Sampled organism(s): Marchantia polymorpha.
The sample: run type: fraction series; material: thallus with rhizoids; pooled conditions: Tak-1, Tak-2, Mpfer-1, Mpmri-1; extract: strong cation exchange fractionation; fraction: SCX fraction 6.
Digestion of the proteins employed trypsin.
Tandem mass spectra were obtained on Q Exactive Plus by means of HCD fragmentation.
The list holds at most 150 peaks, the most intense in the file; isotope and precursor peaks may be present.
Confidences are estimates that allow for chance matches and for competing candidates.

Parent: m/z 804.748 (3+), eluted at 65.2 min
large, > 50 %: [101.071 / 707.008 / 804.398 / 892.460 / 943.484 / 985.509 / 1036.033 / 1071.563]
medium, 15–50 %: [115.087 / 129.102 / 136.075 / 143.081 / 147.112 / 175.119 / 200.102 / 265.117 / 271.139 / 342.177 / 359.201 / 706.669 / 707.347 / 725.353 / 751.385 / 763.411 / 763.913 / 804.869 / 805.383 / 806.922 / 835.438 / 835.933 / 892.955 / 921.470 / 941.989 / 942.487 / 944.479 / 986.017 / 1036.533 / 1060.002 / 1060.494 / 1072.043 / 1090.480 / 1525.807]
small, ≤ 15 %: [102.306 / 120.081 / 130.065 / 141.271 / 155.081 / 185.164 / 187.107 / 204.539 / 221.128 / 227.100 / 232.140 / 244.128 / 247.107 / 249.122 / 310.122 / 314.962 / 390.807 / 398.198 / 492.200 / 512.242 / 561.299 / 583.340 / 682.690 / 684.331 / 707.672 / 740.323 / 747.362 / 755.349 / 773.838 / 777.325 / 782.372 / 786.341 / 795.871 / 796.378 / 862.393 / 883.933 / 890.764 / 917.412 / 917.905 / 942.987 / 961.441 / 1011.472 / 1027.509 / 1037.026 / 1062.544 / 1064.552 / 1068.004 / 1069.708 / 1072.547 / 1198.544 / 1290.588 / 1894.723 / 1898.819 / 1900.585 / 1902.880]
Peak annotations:
mz,ion
175.119,y1
232.140,y2
561.299,y5
747.362,y7
943.484,y9
1071.563,y10
1525.807,y14
763.411,y14^2
806.922,y15^2
835.438,y16^2
892.460,y17^2
941.989,y18^2
985.509,y19^2
1036.033,y20^2
143.081,b2
271.139,b3
342.177,b4
883.933,y17-17^2
1027.509,y20-17^2
1062.544,y21-18^2
512.242,b6-18
725.353,b8-18
782.372,b9-18
115.087,a2
187.107,internal SV
200.102,internal AQ
244.128,internal DK
583.340,internal P[Oxidation]ILDK
101.071,Imm-Q
763.913,y14^2 isotope
835.933,y16^2 isotope
892.955,y17^2 isotope
942.487,y18^2 isotope
942.987,y18^2 2nd isotope
986.017,y19^2 isotope
1036.533,y20^2 isotope
1037.026,y20^2 2nd isotope
Proposed sequence: AAQATSVNGSP[Oxidation]ILDKPVGEVTEGR, probability 0.70